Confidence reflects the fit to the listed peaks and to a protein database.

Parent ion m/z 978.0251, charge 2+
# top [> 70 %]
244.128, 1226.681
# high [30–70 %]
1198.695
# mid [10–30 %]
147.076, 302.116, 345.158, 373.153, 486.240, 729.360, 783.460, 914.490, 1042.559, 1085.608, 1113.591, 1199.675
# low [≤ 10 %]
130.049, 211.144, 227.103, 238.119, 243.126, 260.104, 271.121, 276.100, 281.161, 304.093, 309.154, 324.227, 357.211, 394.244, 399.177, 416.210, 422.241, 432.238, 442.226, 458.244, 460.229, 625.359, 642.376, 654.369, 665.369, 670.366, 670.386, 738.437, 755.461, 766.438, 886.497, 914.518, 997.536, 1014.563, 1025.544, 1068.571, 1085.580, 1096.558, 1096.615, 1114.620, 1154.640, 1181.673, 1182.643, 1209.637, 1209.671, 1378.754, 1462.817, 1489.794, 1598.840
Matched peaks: 147.076 = y1 +Q | 244.128 = y2 +P | 357.211 = y3 +L | 729.360 = y7 | 460.229 = b4 | 670.366 = b6 +PL | 783.460 = b7 +L | 914.490 = b8 +M | 1042.559 = b9 +Q | 1113.591 = b10 +A | 1226.681 = b11 +L | 1598.840 = b15 | 130.049 = y1-NH3 | 227.103 = y2-NH3 | 665.369 = y7-CH4SO | 271.121 = b2-NH3 | 442.226 = b4-H2O | 766.438 = b7-NH3 | 1025.544 = b9-NH3 | 1096.558 = b10-NH3 | 1209.637 = b11-NH3 | 432.238 = a4 | 642.376 = a6 | 755.461 = a7 | 886.497 = a8 | 1014.563 = a9 | 1085.608 = a10 | 211.144 = internal PL | 260.104 = internal MQ | 276.100 = internal M(+15.99)GA | 302.116 = internal PM(+15.99)G | 324.227 = internal PLL | 373.153 = internal PM(+15.99)GA | 486.240 = internal PM(+15.99)GAL | 654.369 = internal PLLMQA
Leading candidate: RMATPLLMQALPM(+15.99)GALPQ (prob. 99%)
Modifications: oxidation on M13; Calculated monoisotopic mass: 1954.0202 Da; Mass error: +7.9 ppm; Matched intensity: 71%; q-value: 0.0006; Species: Homo sapiens; Order not shown by the fragments: R1-T4, P5-L6, P12-A15

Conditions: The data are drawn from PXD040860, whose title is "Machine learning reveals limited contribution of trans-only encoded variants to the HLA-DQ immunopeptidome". The sample analysed here came from Homo sapiens. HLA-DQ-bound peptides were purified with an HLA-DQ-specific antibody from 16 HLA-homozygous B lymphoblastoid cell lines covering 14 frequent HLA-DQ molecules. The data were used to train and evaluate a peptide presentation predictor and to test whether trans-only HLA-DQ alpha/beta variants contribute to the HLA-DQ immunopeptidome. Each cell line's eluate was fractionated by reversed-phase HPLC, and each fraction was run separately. Sample details: run type: fraction series; strain: IHW09023; material: HLA-homozygous B lymphoblastoid cells; medium: RPMI with 15% fetal bovine serum and sodium pyruvate; extract: HLA-DQ-bound peptides (SPVL3 antibody affinity eluate); fraction: RP-HPLC fraction 26. Measurement was carried out with no protease digestion. What were the spectra measured on? TripleTOF 5600.